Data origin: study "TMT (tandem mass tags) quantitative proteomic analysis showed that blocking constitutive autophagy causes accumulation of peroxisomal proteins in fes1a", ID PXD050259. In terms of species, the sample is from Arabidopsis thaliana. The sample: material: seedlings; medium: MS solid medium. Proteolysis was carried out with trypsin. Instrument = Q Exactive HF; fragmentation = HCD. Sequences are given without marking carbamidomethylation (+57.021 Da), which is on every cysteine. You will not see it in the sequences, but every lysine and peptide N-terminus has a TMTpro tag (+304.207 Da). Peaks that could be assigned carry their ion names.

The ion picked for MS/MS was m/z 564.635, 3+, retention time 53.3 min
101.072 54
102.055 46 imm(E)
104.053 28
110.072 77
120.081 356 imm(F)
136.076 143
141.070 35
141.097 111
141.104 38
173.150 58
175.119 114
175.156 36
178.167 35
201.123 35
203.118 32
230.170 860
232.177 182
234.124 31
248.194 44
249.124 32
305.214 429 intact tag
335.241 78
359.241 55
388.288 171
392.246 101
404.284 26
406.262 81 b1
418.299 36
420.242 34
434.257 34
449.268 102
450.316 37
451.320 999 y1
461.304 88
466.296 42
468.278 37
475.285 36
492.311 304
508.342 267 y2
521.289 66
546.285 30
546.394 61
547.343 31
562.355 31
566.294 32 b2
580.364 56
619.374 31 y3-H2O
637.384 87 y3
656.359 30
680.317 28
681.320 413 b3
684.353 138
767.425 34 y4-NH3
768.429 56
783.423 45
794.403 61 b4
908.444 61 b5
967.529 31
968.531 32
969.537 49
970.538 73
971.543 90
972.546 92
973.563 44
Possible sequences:
1. TCDINFEGK - confident
Modifications: only the fixed ones
Elemental formula: C61[13C]14H120N14[15N]4O23S
Calculated monoisotopic mass: 1690.8846 Da
Cleavages seen: 8 of 8
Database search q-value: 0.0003
Neutral mass: 1690.883 Da
Stretches of unproven order: none